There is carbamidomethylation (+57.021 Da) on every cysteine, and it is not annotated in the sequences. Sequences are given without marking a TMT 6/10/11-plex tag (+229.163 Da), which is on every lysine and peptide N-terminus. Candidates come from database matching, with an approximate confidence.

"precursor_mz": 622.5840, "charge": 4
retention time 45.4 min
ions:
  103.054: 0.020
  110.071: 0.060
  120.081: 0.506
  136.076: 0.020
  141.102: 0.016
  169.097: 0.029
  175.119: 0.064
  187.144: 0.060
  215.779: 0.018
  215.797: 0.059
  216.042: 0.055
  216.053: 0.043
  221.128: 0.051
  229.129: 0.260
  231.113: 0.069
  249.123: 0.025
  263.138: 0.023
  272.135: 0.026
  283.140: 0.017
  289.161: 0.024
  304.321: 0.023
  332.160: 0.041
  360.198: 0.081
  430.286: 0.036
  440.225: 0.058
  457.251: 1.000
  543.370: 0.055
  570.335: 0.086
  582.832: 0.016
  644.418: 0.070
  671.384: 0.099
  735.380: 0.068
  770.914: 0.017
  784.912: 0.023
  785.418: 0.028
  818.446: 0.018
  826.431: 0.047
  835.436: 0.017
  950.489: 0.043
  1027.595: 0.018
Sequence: TVLTPATNHMGN[+0.9840]VTFTIPANR picked at isotope +2
Est. probability: 70%
Competing matches: TVLTPATNHMGNVTFTIPANR picked at isotope +3, probability 15%
Deamidation and a 13C precursor both add about 1 Da.
Protein: Complement C3 (C3, P01024)
Protein's organism: Homo sapiens
Neutral mass: 2486.307 Da (M+2 peak)
Peaks accounted for for the leading candidate:
| m/z | ion |
|---|---|
| 110.071 | imm(H) |
| 120.081 | imm(F) |
| 141.102 | internal PA-CO |
| 169.097 | internal PA |
| 175.119 | y1 |
| 221.128 | internal TF-CO |
| 229.129 | y4++ |
| 231.113 | internal TF-H2O |
| 249.123 | internal TF |
| 272.135 | y2-NH3 |
| 283.140 | internal PAN |
| 289.161 | y2 |
| 360.198 | y3 |
| 430.286 | b2 |
| 440.225 | y4-NH3 |
| 457.251 | y4 |
| 543.370 | b3 |
| 570.335 | y5 |
| 582.832 | b9++ |
| 644.418 | b4 |
| 671.384 | y6 |
| 818.446 | y7 |
| 1027.595 | b8 |

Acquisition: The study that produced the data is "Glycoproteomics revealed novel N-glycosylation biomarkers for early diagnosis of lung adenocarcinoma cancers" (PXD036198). The sample material stems from Homo sapiens. Plasma digested with trypsin, TMT 10plex labelled, high-pH fractionated, HILIC N-glycopeptide enrichment, PNGase F deglycosylation, C18 desalting; nanoLC-MS/MS on Q Exactive HF-X, data-dependent HCD top 20. The protease here was trypsin. Spectra were acquired by HCD fragmentation.